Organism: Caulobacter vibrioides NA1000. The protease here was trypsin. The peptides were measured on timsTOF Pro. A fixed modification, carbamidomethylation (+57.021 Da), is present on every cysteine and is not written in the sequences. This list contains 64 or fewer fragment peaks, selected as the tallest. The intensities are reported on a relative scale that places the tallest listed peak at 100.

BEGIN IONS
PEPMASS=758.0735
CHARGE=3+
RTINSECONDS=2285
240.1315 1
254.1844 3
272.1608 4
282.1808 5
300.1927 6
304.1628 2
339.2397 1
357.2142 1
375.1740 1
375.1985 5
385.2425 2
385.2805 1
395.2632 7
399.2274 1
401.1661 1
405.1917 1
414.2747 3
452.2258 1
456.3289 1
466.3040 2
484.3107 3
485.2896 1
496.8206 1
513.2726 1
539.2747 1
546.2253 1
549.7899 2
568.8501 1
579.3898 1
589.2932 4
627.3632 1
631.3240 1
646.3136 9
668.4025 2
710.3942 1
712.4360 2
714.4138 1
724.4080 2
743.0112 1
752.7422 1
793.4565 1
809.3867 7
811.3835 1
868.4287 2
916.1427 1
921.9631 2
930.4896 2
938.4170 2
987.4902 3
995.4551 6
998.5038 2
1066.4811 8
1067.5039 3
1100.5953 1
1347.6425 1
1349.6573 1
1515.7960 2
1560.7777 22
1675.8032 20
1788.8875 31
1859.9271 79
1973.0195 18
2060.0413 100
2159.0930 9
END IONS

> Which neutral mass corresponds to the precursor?
Taking the proton mass 1.00728 off the m/z and then multiplying by 3 gives 2271.199 Da.

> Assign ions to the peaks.
y20+ = 2060.0413, y18+ = 1859.9271, y17+ = 1788.8875, y15+ = 1560.7777, y16+ = 1675.8032, y19+ = 1973.0195, y21+ = 2159.0930, y6+ = 646.3136, y10+ = 1066.4811, b4-H2O+ = 395.2632, y7+ = 809.3867, b3+ = 300.1927, y9+ = 995.4551, b3-H2O+ = 282.1808, y3+ = 375.1985, int. SIA = 272.1608, y5+ = 589.2932, b5+ = 484.3107, y18-NH3++ = 921.9631, int. SIAI = 385.2425, y8+ = 938.4170, y2+ = 304.1628, b7+ = 712.4360, b5-H2O+ = 466.3040, y13+ = 1347.6425, b6-H2O+ = 579.3898, y7++ = 405.1917

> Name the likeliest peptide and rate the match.
LVSIAIDGRPLAAGEYGVDAER (99%)

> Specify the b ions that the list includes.
b3, b5 and b7.

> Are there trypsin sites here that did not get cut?
None.

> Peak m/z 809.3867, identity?
For m/z 809.3867, the assignment is y7+: the last 7 residues (YGVDAER), charge 1+.